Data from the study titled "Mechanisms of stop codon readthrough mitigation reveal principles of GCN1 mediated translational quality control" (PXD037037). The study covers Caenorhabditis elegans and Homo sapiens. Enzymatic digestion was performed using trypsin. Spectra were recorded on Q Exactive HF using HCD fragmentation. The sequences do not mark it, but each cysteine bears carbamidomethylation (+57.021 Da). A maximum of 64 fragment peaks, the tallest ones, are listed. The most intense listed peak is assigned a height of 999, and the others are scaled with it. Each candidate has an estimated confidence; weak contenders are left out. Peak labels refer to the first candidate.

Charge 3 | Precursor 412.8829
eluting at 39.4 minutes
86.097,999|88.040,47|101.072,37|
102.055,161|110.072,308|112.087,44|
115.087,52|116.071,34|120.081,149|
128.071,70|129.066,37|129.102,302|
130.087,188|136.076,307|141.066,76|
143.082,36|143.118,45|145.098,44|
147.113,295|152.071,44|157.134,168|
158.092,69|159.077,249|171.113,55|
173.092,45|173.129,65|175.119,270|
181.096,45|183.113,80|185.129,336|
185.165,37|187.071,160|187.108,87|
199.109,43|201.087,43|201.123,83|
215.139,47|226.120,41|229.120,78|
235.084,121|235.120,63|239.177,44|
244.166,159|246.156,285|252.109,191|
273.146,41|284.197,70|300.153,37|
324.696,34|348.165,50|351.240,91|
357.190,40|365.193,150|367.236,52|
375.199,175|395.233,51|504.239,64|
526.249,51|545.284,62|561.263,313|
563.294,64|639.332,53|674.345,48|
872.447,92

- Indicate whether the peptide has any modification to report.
  No, none to report.

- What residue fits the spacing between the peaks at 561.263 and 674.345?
  It works out to 113.082, which fits leucine or isoleucine (L/I) (residue mass 113.084).

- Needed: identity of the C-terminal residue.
  R (arginine).

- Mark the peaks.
  175.119 → y1 +R
246.156 → y2 +A
375.199 → y3 +E
504.239 → y4 +E
561.263 → y5 +G
674.345 → y6 +L
872.447 → y8 +PT
365.193 → b3 +LNH
563.294 → b5 +PT
158.092 → y1-NH3
357.190 → y3-H2O
348.165 → b3-NH3
545.284 → b5-H2O
273.146 → b5-H2O(2+)
300.153 → int(LGE)
86.097 → imm L/I
102.055 → imm E
110.072 → imm H
112.087 → imm R-NH3

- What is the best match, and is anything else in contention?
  {"LNHPTLGEEAR": "secure"}

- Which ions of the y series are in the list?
  y1, y2, y3, y4, y5, y6 and y8.

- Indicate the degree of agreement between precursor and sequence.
  +0.8 ppm, based on a calculated m/z of 412.8826.

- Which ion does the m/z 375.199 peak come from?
  m/z 375.199 is labelled y3, which refers to the last 3 residues (EAR), charge 1+.

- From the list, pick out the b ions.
  b3 and b5.